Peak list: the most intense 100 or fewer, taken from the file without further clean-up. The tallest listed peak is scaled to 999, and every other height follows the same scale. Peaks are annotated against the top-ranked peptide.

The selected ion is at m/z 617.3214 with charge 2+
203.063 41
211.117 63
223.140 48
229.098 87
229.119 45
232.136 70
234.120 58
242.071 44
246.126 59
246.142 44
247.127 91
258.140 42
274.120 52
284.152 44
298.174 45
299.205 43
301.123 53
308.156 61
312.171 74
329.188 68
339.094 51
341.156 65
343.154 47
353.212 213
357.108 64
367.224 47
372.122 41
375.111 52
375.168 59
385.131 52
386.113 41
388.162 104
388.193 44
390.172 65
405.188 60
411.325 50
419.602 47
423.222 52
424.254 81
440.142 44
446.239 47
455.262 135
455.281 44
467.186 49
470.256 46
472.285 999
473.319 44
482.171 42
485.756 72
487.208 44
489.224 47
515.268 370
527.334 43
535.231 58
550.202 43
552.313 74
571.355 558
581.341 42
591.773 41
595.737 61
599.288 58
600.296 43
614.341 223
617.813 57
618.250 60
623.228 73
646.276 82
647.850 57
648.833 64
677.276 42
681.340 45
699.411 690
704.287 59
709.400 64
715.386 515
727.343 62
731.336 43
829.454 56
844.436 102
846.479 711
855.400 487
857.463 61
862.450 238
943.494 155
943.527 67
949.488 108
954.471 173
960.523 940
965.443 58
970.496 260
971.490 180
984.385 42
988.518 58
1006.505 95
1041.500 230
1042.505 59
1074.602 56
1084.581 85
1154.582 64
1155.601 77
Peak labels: 472.285 y4, 571.355 y5, 699.411 y6, 846.479 y7, 960.523 y8, 274.120 b2, 388.162 b3, 535.231 b4, 455.262 y4-NH3, 829.454 y7-NH3, 943.494 y8-NH3, 246.126 a2, 298.174 int VPT, 390.172 int NFQ
Likeliest peptide: C[+57.0215]LNFQVPTVR, probability 0.99
PTMs: carbamidomethylation on C1
Chemical formula: C54H88N16O15S
Calculated monoisotopic mass: 1232.6336 Da
Bonds covered: 5 of 9
Precursor neutral mass: 1232.628 Da
Residues whose order the peaks leave open: C1-L2, P7-R10

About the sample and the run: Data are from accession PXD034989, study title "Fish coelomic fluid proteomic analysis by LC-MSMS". The proteins underwent trypsin digestion. The measurements were made on timsTOF Pro.